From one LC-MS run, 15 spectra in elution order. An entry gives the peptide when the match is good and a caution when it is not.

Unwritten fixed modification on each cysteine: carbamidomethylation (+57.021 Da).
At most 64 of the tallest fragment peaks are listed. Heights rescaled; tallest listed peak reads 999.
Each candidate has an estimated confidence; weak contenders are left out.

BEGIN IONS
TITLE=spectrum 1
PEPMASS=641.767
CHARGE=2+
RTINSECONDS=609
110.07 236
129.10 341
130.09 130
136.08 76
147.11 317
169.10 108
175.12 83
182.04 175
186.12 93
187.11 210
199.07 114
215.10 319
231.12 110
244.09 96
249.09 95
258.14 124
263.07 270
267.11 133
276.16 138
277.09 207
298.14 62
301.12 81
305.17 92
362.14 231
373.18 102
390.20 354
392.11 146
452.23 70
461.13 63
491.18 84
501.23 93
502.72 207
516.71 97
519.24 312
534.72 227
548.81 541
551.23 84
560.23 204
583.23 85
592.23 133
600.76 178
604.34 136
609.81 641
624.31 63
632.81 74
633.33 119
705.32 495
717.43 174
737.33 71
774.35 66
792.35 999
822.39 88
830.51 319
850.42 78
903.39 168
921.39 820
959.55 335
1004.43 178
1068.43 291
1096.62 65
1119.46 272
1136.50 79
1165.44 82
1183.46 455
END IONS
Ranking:
* VDM(+15.99)ESWENEK - very high, 99%
Theoretical neutral mass: 1281.5183 Da; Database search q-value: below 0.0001; Measured neutral mass: 1281.519 Da
Labelled peaks: y1-H2O at 129.10, y1-NH3 at 130.09, y1 at 147.11, a2 at 187.11, b2 at 215.10, internal EN at 244.09, internal M(+15.99)E-CO at 249.09, y2-H2O at 258.14, internal DM(+15.99) at 263.07, y2 at 276.16, internal M(+15.99)E at 277.09, b3-CH4SO at 298.14, b3 at 362.14, y3 at 390.20, internal DM(+15.99)E at 392.11, b4 at 491.18, y4-H2O at 501.23, y8-CH4SO++ at 502.72, y4 at 519.24, y8++ at 534.72, y9-H2O++ at 583.23, y9++ at 592.23, y5 at 705.32, y6-H2O at 774.35, y6 at 792.35, y7-H2O at 903.39, y7 at 921.39, y8-CH4SO at 1004.43, y8 at 1068.43, y9-CH4SO at 1119.46, y9-H2O at 1165.44, y9 at 1183.46

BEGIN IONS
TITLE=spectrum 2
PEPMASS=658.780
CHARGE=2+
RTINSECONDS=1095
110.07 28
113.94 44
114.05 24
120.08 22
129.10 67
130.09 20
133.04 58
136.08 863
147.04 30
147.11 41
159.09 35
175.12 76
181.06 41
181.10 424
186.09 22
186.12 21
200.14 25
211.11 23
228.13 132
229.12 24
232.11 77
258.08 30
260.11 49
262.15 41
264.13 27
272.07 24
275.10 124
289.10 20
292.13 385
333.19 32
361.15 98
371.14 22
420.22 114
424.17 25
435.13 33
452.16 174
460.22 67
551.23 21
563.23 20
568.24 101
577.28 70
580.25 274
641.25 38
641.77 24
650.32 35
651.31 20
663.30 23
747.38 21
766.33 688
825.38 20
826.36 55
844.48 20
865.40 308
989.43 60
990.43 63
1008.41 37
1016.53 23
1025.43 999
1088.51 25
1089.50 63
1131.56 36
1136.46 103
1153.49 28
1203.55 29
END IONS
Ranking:
* YQCVWCSASR - very high, 99%
Theoretical neutral mass: 1315.5438 Da; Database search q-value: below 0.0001; Measured neutral mass: 1315.545 Da
Labelled peaks: C(cam) immonium at 133.04, Y immonium at 136.08, W immonium at 159.09, y1 at 175.12, internal CV-CO at 232.11, internal CV at 260.11, y2 at 262.15, a2 at 264.13, b2-NH3 at 275.10, internal QC at 289.10, b2 at 292.13, y3 at 333.19, y4 at 420.22, a3 at 424.17, b3-NH3 at 435.13, b3 at 452.16, b4 at 551.23, y5-NH3 at 563.23, y9-H2O++ at 568.24, y5 at 580.25, y6 at 766.33, y7 at 865.40, y8-NH3 at 1008.41, y8 at 1025.43, y9-NH3 at 1136.46, y9 at 1153.49

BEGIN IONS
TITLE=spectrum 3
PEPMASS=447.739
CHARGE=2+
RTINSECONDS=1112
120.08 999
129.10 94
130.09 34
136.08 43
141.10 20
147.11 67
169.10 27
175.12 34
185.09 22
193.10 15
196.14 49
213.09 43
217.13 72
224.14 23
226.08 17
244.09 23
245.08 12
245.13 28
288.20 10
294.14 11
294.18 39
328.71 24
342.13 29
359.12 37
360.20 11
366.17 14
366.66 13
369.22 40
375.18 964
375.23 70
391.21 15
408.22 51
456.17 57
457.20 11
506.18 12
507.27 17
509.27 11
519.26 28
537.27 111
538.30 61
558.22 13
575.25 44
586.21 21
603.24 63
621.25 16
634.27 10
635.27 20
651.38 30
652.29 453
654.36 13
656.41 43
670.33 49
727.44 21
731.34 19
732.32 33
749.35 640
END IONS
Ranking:
* ENLYSIR - high, 90%
Theoretical neutral mass: 893.4607 Da; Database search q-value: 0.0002; Measured neutral mass: 893.463 Da
Labelled peaks: Y immonium at 136.08, y1 at 175.12, b2-H2O at 226.08, b2 at 244.09, y2 at 288.20, y3 at 375.23, y4 at 538.30, y5 at 651.38

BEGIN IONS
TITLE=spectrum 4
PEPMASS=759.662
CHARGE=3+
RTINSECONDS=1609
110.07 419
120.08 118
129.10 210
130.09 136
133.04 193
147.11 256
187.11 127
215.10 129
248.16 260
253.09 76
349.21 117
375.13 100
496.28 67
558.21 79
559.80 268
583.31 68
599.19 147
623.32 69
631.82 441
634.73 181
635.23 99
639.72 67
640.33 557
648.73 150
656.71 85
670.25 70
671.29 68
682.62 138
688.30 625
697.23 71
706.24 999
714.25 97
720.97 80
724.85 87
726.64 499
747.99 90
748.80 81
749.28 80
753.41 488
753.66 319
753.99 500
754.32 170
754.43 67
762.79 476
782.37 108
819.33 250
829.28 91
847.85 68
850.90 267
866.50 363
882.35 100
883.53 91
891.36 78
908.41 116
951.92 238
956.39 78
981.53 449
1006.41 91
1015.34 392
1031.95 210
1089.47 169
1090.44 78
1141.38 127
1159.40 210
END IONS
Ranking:
* VDCSDHDADGSHDLIGSFTTK - very high, 99%
Theoretical neutral mass: 2275.9652 Da; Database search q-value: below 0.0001; Measured neutral mass: 2275.964 Da
Labelled peaks: H immonium at 110.07, F immonium at 120.08, y1-H2O at 129.10, y1-NH3 at 130.09, C(cam) immonium at 133.04, y1 at 147.11, a2 at 187.11, b2 at 215.10, y2 at 248.16, internal DH at 253.09, y3 at 349.21, b3 at 375.13, y4 at 496.28, y10++ at 559.80, y5 at 583.31, y12++ at 631.82, b12-H2O++ at 639.72, y6 at 640.33, b12++ at 648.73, y19+++ at 688.30, b13-H2O++ at 697.23, b13++ at 706.24, b6 at 714.25, y14++ at 724.85, y20+++ at 726.64, y7 at 753.41, prec-H2O+++ at 753.66, prec-NH3+++ at 753.99, b14++ at 762.79, y15++ at 782.37, b15++ at 819.33, b7 at 829.28, b16++ at 847.85, y16++ at 850.90, y8 at 866.50, b17-H2O++ at 882.35, b17++ at 891.36, y17++ at 908.41, y18++ at 951.92, y9 at 981.53, b19-H2O++ at 1006.41, b9 at 1015.34, y19++ at 1031.95, b11-H2O at 1141.38, b11 at 1159.40

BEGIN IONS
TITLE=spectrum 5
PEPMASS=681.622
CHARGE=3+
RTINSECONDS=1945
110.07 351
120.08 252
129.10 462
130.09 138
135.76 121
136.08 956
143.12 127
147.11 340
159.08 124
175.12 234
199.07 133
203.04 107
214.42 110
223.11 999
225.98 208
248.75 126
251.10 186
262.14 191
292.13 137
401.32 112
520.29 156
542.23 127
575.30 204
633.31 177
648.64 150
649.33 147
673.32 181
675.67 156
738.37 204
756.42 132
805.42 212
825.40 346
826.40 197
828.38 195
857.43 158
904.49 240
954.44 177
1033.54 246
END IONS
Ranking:
* SYGEYQVDM(+15.99)ESYEALDK - high, 90%
Theoretical neutral mass: 2041.8463 Da; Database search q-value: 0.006; Measured neutral mass: 2041.844 Da
Labelled peaks: y1-H2O at 129.10, y1-NH3 at 130.09, Y immonium at 136.08, y1 at 147.11, a2 at 223.11, b2 at 251.10, y2 at 262.14, internal YQ at 292.13, y9-H2O++ at 542.23, y5 at 575.30, y6 at 738.37, y7 at 825.40, y8 at 954.44

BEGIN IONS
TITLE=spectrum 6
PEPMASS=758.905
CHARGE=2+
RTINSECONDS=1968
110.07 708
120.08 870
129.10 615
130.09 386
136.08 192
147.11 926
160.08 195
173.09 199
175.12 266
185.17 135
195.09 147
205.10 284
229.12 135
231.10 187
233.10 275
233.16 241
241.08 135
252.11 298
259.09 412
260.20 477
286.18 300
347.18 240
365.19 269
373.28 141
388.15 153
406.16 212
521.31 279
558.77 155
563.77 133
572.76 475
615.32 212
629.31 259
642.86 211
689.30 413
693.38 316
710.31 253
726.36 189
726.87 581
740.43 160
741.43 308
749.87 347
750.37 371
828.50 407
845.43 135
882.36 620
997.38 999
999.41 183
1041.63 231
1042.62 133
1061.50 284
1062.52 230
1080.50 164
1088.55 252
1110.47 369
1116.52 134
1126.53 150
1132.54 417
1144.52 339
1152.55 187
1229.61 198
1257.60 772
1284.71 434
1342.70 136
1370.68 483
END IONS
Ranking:
* MTGADGRPPNFLLK - high, 90%
Theoretical neutral mass: 1515.7868 Da; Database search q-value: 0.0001; Measured neutral mass: 1515.795 Da
Labelled peaks: F immonium at 120.08, y1-H2O at 129.10, y1-NH3 at 130.09, y1 at 147.11, a2 at 205.10, b2 at 233.10, y2 at 260.20, y3 at 373.28, y9++ at 521.31, b11++ at 572.76, b12++ at 629.31, y12++ at 642.86, b7 at 689.30, y13++ at 693.38, prec-NH3++ at 750.37, y7 at 828.50, y9 at 1041.63, a11 at 1116.52, b11 at 1144.52, a12 at 1229.61, b12 at 1257.60, y12 at 1284.71, b13 at 1370.68

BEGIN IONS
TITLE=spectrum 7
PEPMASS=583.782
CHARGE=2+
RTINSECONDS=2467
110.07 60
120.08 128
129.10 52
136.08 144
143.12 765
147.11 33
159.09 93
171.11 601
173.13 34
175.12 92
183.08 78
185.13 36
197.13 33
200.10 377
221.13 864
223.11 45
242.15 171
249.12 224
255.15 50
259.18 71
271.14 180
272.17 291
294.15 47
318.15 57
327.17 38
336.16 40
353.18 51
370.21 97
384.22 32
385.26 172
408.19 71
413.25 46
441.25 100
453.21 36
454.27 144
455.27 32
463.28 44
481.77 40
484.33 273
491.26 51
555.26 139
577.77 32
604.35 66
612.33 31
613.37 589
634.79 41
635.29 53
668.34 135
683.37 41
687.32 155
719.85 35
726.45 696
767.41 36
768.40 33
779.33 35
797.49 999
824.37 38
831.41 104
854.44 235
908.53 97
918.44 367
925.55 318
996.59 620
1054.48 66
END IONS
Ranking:
* TFSYLFNM(+15.99)K - very high, 99%
Theoretical neutral mass: 1165.5478 Da; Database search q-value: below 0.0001; Measured neutral mass: 1165.549 Da
Labelled peaks: F immonium at 120.08, y1-H2O at 129.10, Y immonium at 136.08, y1 at 147.11, a2 at 221.13, b2 at 249.12, y2 at 294.15, b3-H2O at 318.15, b3 at 336.16, y3 at 408.19, y4-CH4SO at 491.26, y4 at 555.26, y5-CH4SO at 604.35, y5 at 668.34, y6-CH4SO at 767.41, y6 at 831.41, y7-CH4SO at 854.44, y7 at 918.44
Likely also present: AVAQALEVIPR, 2+, precursor 583.85. Ions: b2 at 171.11, y1 at 175.12, b3 at 242.15, y2 at 272.17, b4 at 370.21, y3 at 385.26, b5 at 441.25, y4 at 484.33, y5 at 613.37, b7 at 683.37, y6 at 726.45, y7 at 797.49, y8 at 925.55, y9 at 996.59

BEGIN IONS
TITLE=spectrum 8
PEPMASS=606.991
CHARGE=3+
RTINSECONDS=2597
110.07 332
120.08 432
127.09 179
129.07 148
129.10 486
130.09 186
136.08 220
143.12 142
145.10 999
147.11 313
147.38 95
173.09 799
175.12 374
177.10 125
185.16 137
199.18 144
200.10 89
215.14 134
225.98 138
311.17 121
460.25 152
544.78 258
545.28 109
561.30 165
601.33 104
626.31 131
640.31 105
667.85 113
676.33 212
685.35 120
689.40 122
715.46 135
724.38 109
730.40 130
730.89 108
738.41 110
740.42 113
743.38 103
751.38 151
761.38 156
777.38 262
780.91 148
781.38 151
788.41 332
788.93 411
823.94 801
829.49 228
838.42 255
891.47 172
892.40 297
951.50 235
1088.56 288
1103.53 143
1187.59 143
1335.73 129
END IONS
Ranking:
* TAAGALFVHLSSESSTIK - very high, 99%
Theoretical neutral mass: 1817.9523 Da; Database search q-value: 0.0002; Measured neutral mass: 1817.951 Da
Labelled peaks: H immonium at 110.07, F immonium at 120.08, internal AG at 129.07, y1-H2O at 129.10, y1-NH3 at 130.09, a2 at 145.10, y1 at 147.11, b2 at 173.09, internal AAG at 200.10, internal TI at 215.14, y10++ at 544.78, y12++ at 667.85, y13++ at 724.38, y7 at 751.38, y15++ at 788.41, y16++ at 823.94, y8 at 838.42, y9 at 951.50, y10 at 1088.56

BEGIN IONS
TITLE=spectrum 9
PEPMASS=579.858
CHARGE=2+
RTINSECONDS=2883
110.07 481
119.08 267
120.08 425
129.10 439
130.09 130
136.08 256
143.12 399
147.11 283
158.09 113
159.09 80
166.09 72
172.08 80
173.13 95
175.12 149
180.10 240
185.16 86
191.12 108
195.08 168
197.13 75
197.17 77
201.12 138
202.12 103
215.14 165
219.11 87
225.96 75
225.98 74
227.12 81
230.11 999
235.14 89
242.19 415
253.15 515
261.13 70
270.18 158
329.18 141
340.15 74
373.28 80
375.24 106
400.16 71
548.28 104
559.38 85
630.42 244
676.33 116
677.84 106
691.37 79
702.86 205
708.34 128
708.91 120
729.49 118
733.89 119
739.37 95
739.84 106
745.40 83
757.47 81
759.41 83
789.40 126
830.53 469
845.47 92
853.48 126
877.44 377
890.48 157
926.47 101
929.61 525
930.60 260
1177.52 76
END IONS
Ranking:
* TQVTVASVLLK - very high, 99%
Theoretical neutral mass: 1157.7020 Da; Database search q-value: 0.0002; Measured neutral mass: 1157.701 Da
Labelled peaks: y1-H2O at 129.10, y1-NH3 at 130.09, y1 at 147.11, a2 at 202.12, b2 at 230.11, y2-H2O at 242.19, b3 at 329.18, y3 at 373.28, y5 at 559.38, y6 at 630.42, y7 at 729.49, y8 at 830.53

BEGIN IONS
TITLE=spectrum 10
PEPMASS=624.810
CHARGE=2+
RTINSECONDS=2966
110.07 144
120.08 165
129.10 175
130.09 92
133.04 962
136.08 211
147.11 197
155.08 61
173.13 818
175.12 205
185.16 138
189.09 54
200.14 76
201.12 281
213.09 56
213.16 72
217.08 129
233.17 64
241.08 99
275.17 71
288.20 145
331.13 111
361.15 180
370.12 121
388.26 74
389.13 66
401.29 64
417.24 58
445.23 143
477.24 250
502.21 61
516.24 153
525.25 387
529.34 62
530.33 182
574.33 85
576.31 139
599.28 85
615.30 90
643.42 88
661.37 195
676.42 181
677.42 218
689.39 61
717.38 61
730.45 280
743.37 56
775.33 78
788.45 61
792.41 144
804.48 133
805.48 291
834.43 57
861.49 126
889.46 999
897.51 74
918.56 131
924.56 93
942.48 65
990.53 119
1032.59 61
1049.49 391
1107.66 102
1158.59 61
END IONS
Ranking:
* EEEMSILELR - high, 90%
Theoretical neutral mass: 1247.6068 Da; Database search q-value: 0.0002; Measured neutral mass: 1247.605 Da
Labelled peaks: y1 at 175.12, b2-H2O at 241.08, y2 at 288.20, b3-H2O at 370.12, y3 at 417.24, y4 at 530.33, y5 at 643.42, y6 at 730.45, y7 at 861.49, y8 at 990.53

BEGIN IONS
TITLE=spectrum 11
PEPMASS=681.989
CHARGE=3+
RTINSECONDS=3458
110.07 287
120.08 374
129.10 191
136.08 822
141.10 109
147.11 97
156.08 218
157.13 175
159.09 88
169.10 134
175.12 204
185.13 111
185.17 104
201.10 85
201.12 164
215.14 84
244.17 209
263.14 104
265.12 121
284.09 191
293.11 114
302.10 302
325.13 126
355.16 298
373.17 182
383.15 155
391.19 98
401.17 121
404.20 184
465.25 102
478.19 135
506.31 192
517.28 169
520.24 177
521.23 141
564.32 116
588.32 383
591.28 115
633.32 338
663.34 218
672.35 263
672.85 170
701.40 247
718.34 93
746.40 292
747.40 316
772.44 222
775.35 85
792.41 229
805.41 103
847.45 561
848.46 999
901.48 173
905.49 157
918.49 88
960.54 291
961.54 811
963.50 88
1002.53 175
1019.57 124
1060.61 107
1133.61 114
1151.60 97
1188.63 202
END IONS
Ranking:
* YENAIQCYTEAIALCPK - very high, 99%
Theoretical neutral mass: 2042.9441 Da; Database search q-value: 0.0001; Measured neutral mass: 2042.945 Da
Labelled peaks: y1-H2O at 129.10, Y immonium at 136.08, y1 at 147.11, y2 at 244.17, a2 at 265.12, b2 at 293.11, y3 at 404.20, b4 at 478.19, y4 at 517.28, y5 at 588.32, b5 at 591.28, y6 at 701.40, y12-H2O++ at 718.34, y7 at 772.44, y8 at 901.48, y9 at 1002.53
Likely also present: EGDVLTLLESER, 2+, precursor 680.85. Ions: y1 at 175.12, b3 at 302.10, y3 at 391.19, b4 at 401.17, y4 at 520.24, y5 at 633.32, y6 at 746.40, y7 at 847.45, y8 at 960.54

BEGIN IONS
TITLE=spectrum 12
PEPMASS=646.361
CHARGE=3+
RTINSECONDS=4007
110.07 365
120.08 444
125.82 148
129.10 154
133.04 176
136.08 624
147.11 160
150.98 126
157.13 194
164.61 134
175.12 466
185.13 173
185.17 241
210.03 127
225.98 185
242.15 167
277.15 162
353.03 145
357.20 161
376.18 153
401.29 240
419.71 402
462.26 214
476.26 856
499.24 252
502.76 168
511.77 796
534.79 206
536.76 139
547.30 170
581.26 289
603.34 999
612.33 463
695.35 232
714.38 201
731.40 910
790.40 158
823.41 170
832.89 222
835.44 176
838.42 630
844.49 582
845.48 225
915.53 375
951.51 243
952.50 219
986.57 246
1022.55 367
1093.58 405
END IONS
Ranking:
* (-17.03)-QLHHLPELAALQSDLLR - very high, 99%
Theoretical neutral mass: 1936.0530 Da; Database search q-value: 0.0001; Measured neutral mass: 1936.061 Da
Labelled peaks: H immonium at 110.07, internal LA-CO at 157.13, y1 at 175.12, internal LA at 185.13, internal LQ at 242.15, y6-H2O++ at 357.20, y3 at 401.29, b7++ at 419.71, b8++ at 476.26, b4 at 499.24, b9-H2O++ at 502.76, b9++ at 511.77, b10++ at 547.30, y5 at 603.34, b5 at 612.33, y6-NH3 at 714.38, y6 at 731.40, b7 at 838.42, y7 at 844.49, y8 at 915.53, b8 at 951.51, y9 at 986.57, b9 at 1022.55, b10 at 1093.58

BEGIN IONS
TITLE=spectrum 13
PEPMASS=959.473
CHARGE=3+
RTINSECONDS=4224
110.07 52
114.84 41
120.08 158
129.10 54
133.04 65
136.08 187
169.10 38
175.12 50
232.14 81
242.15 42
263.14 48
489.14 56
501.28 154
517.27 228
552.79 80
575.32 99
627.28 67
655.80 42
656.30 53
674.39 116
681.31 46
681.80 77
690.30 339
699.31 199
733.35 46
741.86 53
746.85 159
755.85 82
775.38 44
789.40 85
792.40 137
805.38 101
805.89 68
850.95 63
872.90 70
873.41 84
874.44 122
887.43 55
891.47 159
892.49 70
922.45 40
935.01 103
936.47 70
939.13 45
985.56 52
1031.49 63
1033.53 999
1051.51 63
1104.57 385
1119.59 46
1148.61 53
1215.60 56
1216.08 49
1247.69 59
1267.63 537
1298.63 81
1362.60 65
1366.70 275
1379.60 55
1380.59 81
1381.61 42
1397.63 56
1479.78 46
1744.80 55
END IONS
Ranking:
* QHQGLDIVCSDGSIVYAPFDVTLEGR - very high, 99%
Theoretical neutral mass: 2875.3811 Da; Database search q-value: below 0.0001; Measured neutral mass: 2875.397 Da
Labelled peaks: H immonium at 110.07, F immonium at 120.08, C(cam) immonium at 133.04, Y immonium at 136.08, internal AP at 169.10, y1 at 175.12, y2 at 232.14, internal VY at 263.14, y9++ at 517.27, y10++ at 552.79, y5 at 575.32, b11++ at 627.28, b12++ at 655.80, b12++ iso1 at 656.30, y6 at 674.39, b13-H2O++ at 690.30, b13++ at 699.31, b14-H2O++ at 746.85, b14++ at 755.85, b7-NH3 at 775.38, y7 at 789.40, b7 at 792.40, b15++ at 805.38, b8-NH3 at 874.44, b8 at 891.47, b17++ at 922.45, y8 at 936.47, y9 at 1033.53, b9 at 1051.51, y10 at 1104.57, y11 at 1267.63, y12 at 1366.70, b13-H2O at 1379.60, b13-NH3 at 1380.59, b13 at 1397.63, y13 at 1479.78

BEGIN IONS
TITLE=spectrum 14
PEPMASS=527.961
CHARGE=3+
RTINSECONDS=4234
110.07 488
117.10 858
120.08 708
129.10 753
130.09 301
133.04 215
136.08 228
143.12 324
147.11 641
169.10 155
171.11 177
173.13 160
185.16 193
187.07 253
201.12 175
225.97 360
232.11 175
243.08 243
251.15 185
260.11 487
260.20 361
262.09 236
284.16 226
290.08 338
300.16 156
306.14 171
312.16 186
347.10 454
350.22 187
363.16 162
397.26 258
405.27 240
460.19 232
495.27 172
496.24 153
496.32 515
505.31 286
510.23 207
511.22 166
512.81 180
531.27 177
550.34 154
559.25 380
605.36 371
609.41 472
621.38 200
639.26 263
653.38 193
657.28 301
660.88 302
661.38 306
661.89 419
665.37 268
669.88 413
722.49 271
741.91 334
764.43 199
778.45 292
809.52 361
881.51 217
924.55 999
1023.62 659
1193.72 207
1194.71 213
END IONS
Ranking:
* VCEGLVDSLLHVIK - very high, 99%
Theoretical neutral mass: 1580.8596 Da; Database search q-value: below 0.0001; Measured neutral mass: 1580.861 Da
Labelled peaks: H immonium at 110.07, y1-H2O at 129.10, y1-NH3 at 130.09, C(cam) immonium at 133.04, y1 at 147.11, a2 at 232.11, b2 at 260.11, y2 at 260.20, internal EGL at 300.16, internal CEG at 347.10, y7++ at 405.27, internal CEGL at 460.19, y4 at 496.32, b5 at 559.25, y5 at 609.41, y12-NH3++ at 653.38, y12++ at 661.89, y6 at 722.49, y13++ at 741.91, y7 at 809.52, y8 at 924.55, y9 at 1023.62, y11 at 1193.72, y11 iso1 at 1194.71

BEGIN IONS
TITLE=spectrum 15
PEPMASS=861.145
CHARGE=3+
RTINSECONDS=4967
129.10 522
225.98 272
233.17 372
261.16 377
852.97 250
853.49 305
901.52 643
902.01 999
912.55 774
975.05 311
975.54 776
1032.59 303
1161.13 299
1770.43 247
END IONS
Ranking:
* IFMQLFPHEVADLKPVLDLLSR - low, 60%
* something else - low, 40%
Measured neutral mass: 2580.413 Da
Labelled peaks: a2 at 233.17, b2 at 261.16, y16++ at 901.52, y16++ iso1 at 902.01, y8 at 912.55, y17++ at 975.05, y20++ at 1161.13

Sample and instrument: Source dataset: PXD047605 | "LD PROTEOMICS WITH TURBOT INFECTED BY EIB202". Organism: Scophthalmus maximus. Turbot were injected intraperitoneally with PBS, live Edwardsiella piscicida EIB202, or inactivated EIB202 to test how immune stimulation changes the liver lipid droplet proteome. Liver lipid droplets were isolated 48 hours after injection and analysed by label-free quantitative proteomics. Conditions of this sample: material: liver lipid droplets; time: 48 hours post-injection; treatment: PBS injection (control). For digestion, trypsin was used. Instrument: Q Exactive HF (fragmentation by HCD).